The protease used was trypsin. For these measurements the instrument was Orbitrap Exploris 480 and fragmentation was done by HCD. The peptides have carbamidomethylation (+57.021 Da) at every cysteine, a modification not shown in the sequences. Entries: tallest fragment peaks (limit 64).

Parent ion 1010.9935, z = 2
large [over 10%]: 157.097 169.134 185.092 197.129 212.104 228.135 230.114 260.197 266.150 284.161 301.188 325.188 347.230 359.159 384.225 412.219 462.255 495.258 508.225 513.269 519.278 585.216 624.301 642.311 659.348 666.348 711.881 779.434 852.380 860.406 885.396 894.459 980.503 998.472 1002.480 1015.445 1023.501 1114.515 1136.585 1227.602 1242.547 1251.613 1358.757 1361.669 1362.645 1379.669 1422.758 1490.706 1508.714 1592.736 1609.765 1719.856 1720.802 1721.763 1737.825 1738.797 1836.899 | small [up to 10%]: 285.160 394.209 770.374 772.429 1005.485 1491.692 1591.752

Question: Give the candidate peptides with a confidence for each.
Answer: SPVQTEQDIEDIFGDSLK
Certainty: confident

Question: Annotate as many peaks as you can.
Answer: {"a2": 157.097, "internal-PV-CO": 169.134, "b2": 185.092, "internal-PV": 197.129, "internal-QT-H2O": 212.104, "internal-VQ": 228.135, "internal-QT": 230.114, "y2": 260.197, "b3-H2O": 266.150, "b3": 284.161, "internal-PVQ": 325.188, "y3": 347.230, "internal-QTE": 359.159, "a4": 384.225, "b4-H2O": 394.209, "b4": 412.219, "y4": 462.255, "b5-H2O": 495.258, "b5": 513.269, "y5": 519.278, "b6-H2O": 624.301, "b6": 642.311, "y6": 666.348, "b7": 770.374, "y7": 779.434, "y15-H2O 2+": 860.406, "b8": 885.396, "y8": 894.459, "b9": 998.472, "p-NH3 2+": 1002.480, "y9-H2O": 1005.485, "y9": 1023.501, "y10": 1136.585, "b11": 1242.547, "y11": 1251.613, "y12-H2O": 1361.669, "y12-NH3": 1362.645, "y12": 1379.669, "y13-H2O": 1490.706, "y13-NH3": 1491.692, "y13": 1508.714, "y14-H2O": 1591.752, "y14-NH3": 1592.736, "y14": 1609.765, "y15-NH3": 1720.802, "y15": 1737.825, "y16": 1836.899}

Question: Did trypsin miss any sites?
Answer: No.

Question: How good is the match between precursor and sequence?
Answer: The calculated m/z equals 1010.9891; accordingly, the error equals +4.3 ppm.